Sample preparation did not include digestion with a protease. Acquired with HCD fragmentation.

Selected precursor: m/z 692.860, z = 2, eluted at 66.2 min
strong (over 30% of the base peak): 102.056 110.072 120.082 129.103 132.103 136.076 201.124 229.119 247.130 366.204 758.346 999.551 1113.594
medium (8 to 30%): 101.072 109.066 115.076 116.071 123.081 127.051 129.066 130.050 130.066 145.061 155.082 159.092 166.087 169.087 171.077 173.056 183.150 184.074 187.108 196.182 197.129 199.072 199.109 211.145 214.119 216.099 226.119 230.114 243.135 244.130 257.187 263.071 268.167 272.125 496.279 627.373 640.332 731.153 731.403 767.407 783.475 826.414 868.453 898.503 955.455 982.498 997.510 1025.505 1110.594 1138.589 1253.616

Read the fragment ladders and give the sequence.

The precursor is at m/z 692.860, its charge is 2+, and its neutral mass is 1383.705 Da.

The y ions, taken from the C-terminus, build up from water plus a proton (19.018):
y1 132.103: +113.085 = L/I
y2 247.130: +115.027 = D
y? 627.373: +380.243 = a gap (residues unknown)
y? 783.475: +156.102 = R
y? 898.503: +115.028 = D
y? 999.551: +101.048 = T
y? 1113.594: +114.043 = N
Mass difference, last y ion to MH+: 271.12 = tentatively D + R, order unknown

b ions in order from the N-terminus, measured from a proton (1.007):
b2 173.056: +172.049 = tentatively D + G, order unknown
b3 272.125: +99.069 = V
b? 758.346: +486.221 = a gap (residues unknown)
b? 1025.505: +267.159 = a gap (residues unknown)
b? 1138.589: +113.084 = L/I
b? 1253.616: +115.027 = D
Last b ion to MH+ minus water: 113.09 = L/I

These steps get as far as (172.049 Da)VNTDR(267.159 Da)LDL, leaving the gaps open. I and L are not distinguished.

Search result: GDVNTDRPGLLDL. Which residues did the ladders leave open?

Gap 172.049 -> GD (172.048)
Gap 267.159 -> PGL (267.158)
The peptide's calculated mass is 1383.699 Da.

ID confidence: very high
Fragment assignments: y1 = 132.103, y2 = 247.130, y6 = 627.373, y7 = 783.475, y8 = 898.503, y9 = 999.551, y10 = 1113.594, b2 = 173.056, b3 = 272.125, b7 = 758.346, b10 = 1025.505, b11 = 1138.589, b12 = 1253.616, y2-H2O = 229.119, a2 = 145.061, a3 = 244.130, a10 = 997.510, a11 = 1110.594, int PGL = 268.167, int PGLLD = 496.279